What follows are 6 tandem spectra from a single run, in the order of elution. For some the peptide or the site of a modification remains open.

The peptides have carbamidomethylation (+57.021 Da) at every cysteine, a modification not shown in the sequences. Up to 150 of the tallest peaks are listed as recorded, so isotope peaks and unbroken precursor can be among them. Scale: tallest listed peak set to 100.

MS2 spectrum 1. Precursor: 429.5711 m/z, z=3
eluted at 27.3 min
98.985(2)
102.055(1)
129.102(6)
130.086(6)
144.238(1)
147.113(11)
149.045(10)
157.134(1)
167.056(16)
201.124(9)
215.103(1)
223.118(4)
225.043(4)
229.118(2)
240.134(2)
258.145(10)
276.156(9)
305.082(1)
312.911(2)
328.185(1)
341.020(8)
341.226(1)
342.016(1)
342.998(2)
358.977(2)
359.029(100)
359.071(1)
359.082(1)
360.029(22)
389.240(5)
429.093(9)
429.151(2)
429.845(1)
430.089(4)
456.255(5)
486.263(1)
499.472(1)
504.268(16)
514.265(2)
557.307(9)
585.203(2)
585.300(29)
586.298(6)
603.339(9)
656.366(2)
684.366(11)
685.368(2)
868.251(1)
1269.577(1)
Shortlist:
#1 ALRDEVVDLEK 99%
Modifications: none
Theoretical neutral mass: 1285.6878 Da
Precursor mass error: +2.9 ppm
Intensity explained: 39%
Bonds covered: 8 of 10
Protein match: 5-methyltetrahydropteroyltriglutamate--homocysteine S-methyltransferase (SMACR_05345, A0A8S8ZWH3)
Location: 590-600
Observed mass: 1285.691 Da
Residues the ladder does not order: A1-R3
Assigned peaks:
147.11 y1
276.16 y2
389.24 y3
504.27 y4
603.34 y5
341.23 b3
456.26 b4
585.30 b5
684.37 b6
129.10 y1-H2O
130.09 y1-NH3
258.15 y2-H2O
486.26 y4-H2O
157.13 a2
557.31 a5
328.19 int EVV
514.27 int LRDE
102.06 imm E
586.30 b5 M+1
685.37 b6 M+1

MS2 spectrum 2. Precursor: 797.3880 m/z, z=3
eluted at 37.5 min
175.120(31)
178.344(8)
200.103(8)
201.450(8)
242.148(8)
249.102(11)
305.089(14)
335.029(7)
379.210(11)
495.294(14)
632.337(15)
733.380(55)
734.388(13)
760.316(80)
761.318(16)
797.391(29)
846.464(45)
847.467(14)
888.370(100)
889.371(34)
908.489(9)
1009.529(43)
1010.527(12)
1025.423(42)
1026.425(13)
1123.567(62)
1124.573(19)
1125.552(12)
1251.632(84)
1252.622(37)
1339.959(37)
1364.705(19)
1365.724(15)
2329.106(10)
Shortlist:
#1 EREETDQHLQNYITSQLER selected as M+1 99%
Modifications: none
Theoretical neutral mass: 2388.1306 Da
Intensity explained: 77%
Bonds covered: 10 of 18
Protein match: Mannosyl-oligosaccharide glucosidase (SMACR_02453, A0A8S8ZVH8)
Location: 1002-1020
Observed mass: 2389.142 Da (M+1 peak)
Residues the ladder does not order: E1-D6, S15-E18
Assigned peaks:
175.12 y1
632.34 y5
733.38 y6
846.46 y7
1009.53 y8
1123.57 y9
1251.63 y10
1364.71 y11
760.32 b6
888.37 b7
1025.42 b8
242.15 int LQ
379.21 int QHL
734.39 y6 M+1
761.32 b6 M+1
847.47 y7 M+1
889.37 b7 M+1
1010.53 y8 M+1
1026.43 b8 M+1
1124.57 y9 M+1

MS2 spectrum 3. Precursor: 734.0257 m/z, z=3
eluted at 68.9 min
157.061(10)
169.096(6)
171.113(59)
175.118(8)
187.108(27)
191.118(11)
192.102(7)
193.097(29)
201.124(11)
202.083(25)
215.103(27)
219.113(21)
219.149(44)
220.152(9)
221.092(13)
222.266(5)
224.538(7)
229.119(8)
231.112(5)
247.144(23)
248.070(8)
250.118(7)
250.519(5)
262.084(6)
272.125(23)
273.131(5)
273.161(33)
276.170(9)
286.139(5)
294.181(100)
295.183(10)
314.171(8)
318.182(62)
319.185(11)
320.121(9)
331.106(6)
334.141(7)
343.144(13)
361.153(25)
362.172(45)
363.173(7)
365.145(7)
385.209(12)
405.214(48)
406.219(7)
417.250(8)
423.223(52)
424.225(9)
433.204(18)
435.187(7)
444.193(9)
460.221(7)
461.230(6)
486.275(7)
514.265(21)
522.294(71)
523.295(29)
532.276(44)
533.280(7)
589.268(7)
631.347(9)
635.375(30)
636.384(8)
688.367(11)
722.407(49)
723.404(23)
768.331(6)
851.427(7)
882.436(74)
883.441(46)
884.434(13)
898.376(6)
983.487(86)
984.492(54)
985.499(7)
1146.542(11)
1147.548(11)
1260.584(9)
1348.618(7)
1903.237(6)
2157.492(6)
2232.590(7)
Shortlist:
#1 VAFVDVGYSNYTCSIVEFK selected as M+2 95%
Modifications: only the fixed ones
Theoretical neutral mass: 2197.0402 Da
Intensity explained: 87%
Bonds covered: 16 of 18
Protein match: Heat shock protein Hsp88 (SMACR_01721, A0A8S8ZYJ1)
Location: 197-215
Observed mass: 2199.055 Da (M+2 peak)
Residues the ladder does not order: V1-A2, F18-K19
Assigned peaks:
294.18 y2
423.22 y3
522.29 y4
635.38 y5
722.41 y6
882.44 y7
983.49 y8
1146.54 y9
1260.58 y10
171.11 b2
318.18 b3
417.25 b4
532.28 b5
631.35 b6
688.37 b7
851.43 b8
276.17 y2-H2O
405.21 y3-H2O
433.20 y7-NH3++
514.27 b5-H2O
187.11 int VD-CO
191.12 int AF-CO
193.10 int GY-CO
201.12 int SI
202.08 int SN
215.10 int VD
219.11 int AF
219.15 int FV-CO
221.09 int GY
229.12 int VE
247.14 int FV
248.07 int CS
262.08 int TC
272.13 int DVG
314.17 int VDV
343.14 int CSI-H2O
361.15 int CSI
362.17 int FVD
365.15 int YSN
435.19 int DVGY
460.22 int CSIV
220.15 int FV-CO M+1
273.13 int DVG M+1
295.18 y2 M+1
319.19 b3 M+1
363.17 int FVD M+1
406.22 y3-H2O M+1
424.23 y3 M+1
523.30 y4 M+1
533.28 b5 M+1
636.38 y5 M+1
723.40 y6 M+1
883.44 y7 M+1
984.49 y8 M+1
985.50 y8 M+2
1147.55 y9 M+1

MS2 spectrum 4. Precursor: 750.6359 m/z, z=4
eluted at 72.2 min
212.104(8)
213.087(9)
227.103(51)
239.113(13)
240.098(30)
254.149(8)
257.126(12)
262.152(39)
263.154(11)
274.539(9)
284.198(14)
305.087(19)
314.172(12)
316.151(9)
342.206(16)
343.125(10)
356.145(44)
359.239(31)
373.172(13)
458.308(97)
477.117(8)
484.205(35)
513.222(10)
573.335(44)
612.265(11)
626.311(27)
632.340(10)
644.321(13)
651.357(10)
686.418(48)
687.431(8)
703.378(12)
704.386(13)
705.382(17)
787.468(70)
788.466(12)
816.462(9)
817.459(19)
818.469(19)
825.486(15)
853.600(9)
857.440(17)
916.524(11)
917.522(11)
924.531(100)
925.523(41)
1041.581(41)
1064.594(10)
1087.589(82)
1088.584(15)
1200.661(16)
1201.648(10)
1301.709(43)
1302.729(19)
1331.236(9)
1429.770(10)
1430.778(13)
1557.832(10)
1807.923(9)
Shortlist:
#1 GILSDGTPEEQQSVQQTLYHTIDVALR selected as M+1 95%
Modifications: none
Theoretical neutral mass: 2997.5043 Da
Intensity explained: 63%
Bonds covered: 13 of 26
Protein match: Valine--tRNA ligase, mitochondrial (SMACR_05409, A0A8S8ZMW2)
Location: 854-880
Observed mass: 2998.514 Da (M+1 peak)
Residues the ladder does not order: G1-L3, S4-T7, P8-V14, A25-R27
Assigned peaks:
359.24 y3
458.31 y4
573.34 y5
686.42 y6
787.47 y7
924.53 y8
1087.59 y9
1200.66 y10
1301.71 y11
651.36 y11++
1429.77 y12
1557.83 y13
284.20 b3
644.32 b7
342.21 y3-NH3
626.31 b7-H2O
227.10 int PE
239.11 int HT
257.13 int QQ
316.15 int LSD
356.15 int PEE
373.17 int LSDG
484.21 int PEEQ
788.47 y7 M+1
1088.58 y9 M+1
1430.78 y12 M+1

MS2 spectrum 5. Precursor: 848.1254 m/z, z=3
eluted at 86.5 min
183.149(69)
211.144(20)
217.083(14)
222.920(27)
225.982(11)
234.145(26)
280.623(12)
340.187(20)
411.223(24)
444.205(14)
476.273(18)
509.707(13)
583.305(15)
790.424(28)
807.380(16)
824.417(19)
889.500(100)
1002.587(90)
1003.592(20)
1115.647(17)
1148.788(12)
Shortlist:
#1 ATPIEALDN[+0.9840]ALDTTIIVNSLEISK 50%
#2 ATPIEALDNALDTTIIVNSLEISK selected as M+1 40%
Deamidation and a 13C precursor both add about 1 Da.
Protein match: Uncharacterized protein (SMACR_08088, A0A8S8ZSH8)
Location: 142-165
Observed mass: 2541.354 Da
Assigned peaks (first sequence):
234.15 y2
476.27 y4
790.42 y7
889.50 y8
1002.59 y9
1115.65 y10
583.31 b6
183.15 int PI-CO
211.14 int PI
217.08 int DT
340.19 int PIE
411.22 int PIEA
1003.59 y9 M+1

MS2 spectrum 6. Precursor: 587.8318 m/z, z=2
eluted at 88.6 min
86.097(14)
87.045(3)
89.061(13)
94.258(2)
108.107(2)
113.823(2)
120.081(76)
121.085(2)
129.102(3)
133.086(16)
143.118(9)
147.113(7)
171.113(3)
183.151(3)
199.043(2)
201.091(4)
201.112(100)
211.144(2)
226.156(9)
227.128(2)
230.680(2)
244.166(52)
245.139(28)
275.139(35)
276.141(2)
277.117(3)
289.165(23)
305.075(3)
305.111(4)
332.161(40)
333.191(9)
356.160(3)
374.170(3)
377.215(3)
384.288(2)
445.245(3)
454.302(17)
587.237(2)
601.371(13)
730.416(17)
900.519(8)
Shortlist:
#1 [+27.9949]-VFGIEFPLPK 90%
Modifications: formylation on the N-terminus
Theoretical neutral mass: 1173.6434 Da
Precursor mass error: +4.8 ppm
Intensity explained: 59%
Bonds covered: 7 of 9
Protein match: Aminopeptidase (SMACR_00380, A0A8S8ZP02)
Location: 356-365
Observed mass: 1173.649 Da
Residues the ladder does not order: V1-F2, P7-L8
Assigned peaks:
147.11 y1
244.17 y2
454.30 y4
601.37 y5
730.42 y6
900.52 y8
275.14 b2
332.16 b3
445.25 b4
129.10 y1-H2O
226.16 y2-H2O
143.12 int GI-CO
171.11 int GI
183.15 int PL-CO
211.14 int PL
277.12 int EF
356.16 int EFP-H2O
374.17 int EFP
86.10 imm L/I
120.08 imm F
121.09 imm F M+1
276.14 b2 M+1

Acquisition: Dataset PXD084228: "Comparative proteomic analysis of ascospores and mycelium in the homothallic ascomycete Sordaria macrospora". Sampled organism(s): Sordaria macrospora. Recorded for this sample: genotype: wild type; medium: SWG medium. Digestion protease: trypsin. Fragment spectra were generated by HCD and measured on Q Exactive HF.